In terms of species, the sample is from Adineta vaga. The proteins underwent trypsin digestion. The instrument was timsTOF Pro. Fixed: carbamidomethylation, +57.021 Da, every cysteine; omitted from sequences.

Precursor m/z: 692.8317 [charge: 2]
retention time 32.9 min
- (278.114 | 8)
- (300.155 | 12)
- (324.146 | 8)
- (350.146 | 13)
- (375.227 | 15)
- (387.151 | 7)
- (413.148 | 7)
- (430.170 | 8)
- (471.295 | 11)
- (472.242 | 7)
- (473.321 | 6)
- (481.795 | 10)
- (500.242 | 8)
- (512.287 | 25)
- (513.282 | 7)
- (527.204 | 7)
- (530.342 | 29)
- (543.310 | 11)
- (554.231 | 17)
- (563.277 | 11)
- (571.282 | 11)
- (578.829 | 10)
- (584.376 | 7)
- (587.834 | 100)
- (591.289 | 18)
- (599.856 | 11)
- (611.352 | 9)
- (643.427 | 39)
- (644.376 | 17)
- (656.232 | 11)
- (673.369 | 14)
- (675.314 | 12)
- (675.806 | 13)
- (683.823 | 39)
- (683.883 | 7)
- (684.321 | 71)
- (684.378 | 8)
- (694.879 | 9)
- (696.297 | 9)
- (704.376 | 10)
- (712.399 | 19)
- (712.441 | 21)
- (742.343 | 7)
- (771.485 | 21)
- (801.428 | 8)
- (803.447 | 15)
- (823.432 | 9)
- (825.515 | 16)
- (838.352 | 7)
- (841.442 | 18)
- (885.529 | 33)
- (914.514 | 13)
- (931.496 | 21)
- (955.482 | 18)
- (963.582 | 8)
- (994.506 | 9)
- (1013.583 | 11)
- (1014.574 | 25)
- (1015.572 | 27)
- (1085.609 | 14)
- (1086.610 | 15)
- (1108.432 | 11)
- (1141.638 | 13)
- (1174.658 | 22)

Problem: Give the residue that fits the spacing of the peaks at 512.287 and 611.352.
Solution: Difference 99.065, in line with valine (V) (residue mass 99.068).

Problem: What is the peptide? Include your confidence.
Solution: QDWNETVHDIK
Probability: 99%

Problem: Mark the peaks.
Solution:
  375.227 y3
  512.287 y4
  611.352 y5
  712.399 y6
  841.442 y7
  955.482 y8
  571.282 y9++
  430.170 b3
  823.432 y7-H2O
  413.148 b3-NH3
  656.232 b5-NH3
  1108.432 b9-NH3
  554.231 b9-H2O++
  683.823 parent-H2O++
  684.321 parent-NH3++

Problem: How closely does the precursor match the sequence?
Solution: Calculated m/z 692.8282 implies an error of +5.0 ppm.

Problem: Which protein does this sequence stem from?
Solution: Uncharacterized protein (EDS130_LOCUS25499, A0A814WK56, Adineta ricciae), residues 87 to 97; the same sequence is also encoded elsewhere (other genes: 1).